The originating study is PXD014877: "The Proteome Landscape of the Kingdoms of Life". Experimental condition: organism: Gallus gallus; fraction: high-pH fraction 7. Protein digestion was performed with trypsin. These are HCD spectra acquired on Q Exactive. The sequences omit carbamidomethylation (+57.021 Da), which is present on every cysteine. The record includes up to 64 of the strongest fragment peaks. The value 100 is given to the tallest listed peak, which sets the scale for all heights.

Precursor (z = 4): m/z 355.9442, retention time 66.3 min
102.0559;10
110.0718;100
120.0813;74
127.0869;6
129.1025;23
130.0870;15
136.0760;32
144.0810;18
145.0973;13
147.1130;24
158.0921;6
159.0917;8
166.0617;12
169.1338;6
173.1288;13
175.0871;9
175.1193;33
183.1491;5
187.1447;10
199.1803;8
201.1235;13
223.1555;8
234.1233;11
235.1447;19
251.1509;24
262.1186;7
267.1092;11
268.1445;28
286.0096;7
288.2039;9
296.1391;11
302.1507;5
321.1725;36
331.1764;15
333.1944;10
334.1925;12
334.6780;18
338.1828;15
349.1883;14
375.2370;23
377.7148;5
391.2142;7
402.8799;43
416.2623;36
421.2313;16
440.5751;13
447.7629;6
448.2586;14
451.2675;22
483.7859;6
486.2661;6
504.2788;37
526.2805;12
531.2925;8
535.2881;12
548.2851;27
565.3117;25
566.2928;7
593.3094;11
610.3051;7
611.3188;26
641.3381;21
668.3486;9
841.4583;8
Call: TLHEVSLHESIR, 95%; else SLHEVTLHESIR, 5%
Modified residues: none; Molecular formula: C61H101N19O20; Calculated mass: 1419.7470 Da; Protein: RNA cytidine acetyltransferase (NAT10, A0A8V1A820); Residues: 459-470; Organism: Gallus gallus; Observed mass: 1419.748 Da
Peaks accounted for for the first candidate: 175.1193 (y1), 288.2039 (y2), 375.2370 (y3), 504.2788 (y4), 641.3381 (y5), 321.1725 (y5^2), 377.7148 (y6^2), 841.4583 (y7), 421.2313 (y7^2), 535.2881 (y9^2), 402.8799 (y10^3), 440.5751 (y11^3), 158.0921 (y1-NH3), 486.2661 (y4-H2O), 526.2805 (y9-H2O^2), 187.1447 (a2), 338.1828 (internal-SLH), 102.0559 (imm. E), 110.0718 (imm. H)